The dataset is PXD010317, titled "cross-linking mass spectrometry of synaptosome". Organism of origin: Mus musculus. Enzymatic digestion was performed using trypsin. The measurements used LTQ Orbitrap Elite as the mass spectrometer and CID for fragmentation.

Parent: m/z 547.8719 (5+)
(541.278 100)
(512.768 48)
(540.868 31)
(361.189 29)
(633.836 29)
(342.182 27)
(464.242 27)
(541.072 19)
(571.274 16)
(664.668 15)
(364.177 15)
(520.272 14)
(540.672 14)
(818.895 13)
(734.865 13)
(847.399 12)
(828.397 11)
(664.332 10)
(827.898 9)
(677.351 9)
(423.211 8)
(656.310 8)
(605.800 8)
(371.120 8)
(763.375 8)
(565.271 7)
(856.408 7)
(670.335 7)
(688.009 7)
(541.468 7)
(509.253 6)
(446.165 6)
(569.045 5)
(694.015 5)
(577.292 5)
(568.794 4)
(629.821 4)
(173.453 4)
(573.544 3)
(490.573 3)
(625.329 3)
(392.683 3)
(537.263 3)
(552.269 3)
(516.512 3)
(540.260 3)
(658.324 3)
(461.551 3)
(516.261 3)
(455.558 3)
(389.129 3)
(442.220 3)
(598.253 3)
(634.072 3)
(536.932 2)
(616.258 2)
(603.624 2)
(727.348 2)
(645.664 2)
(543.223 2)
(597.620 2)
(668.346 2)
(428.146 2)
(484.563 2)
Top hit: MADGAPLAGVRGGLSDGEGPPGGRGEAQR [high]
Modifications: none
Molecular formula: C111H183N39O40S
Error: +0.9 ppm
Explained intensity: 63%
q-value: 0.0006
Protein: Synaptic vesicle glycoprotein 2A (Sv2a, Q9JIS5)
Position in protein: 113-141
Neutral mass: 2734.323 Da
Interpreted peaks:
541.278: y11²⁺
512.768: y10²⁺
361.189: y11³⁺
633.836: b14²⁺
342.182: y10³⁺
464.242: y9²⁺
520.272: b11²⁺
818.895: b18-H2O²⁺
734.865: b16²⁺
847.399: b19-H2O²⁺
828.397: b18²⁺ iso1
827.898: b18²⁺
677.351: b15²⁺
423.211: y13³⁺
656.310: b7
605.800: y12²⁺
763.375: b17²⁺
856.408: b19²⁺
670.335: y21³⁺
694.015: y22³⁺
577.292: b13²⁺
461.551: y14³⁺
389.129: internal SDGE
727.348: b8
543.223: b6
668.346: b15-H2O²⁺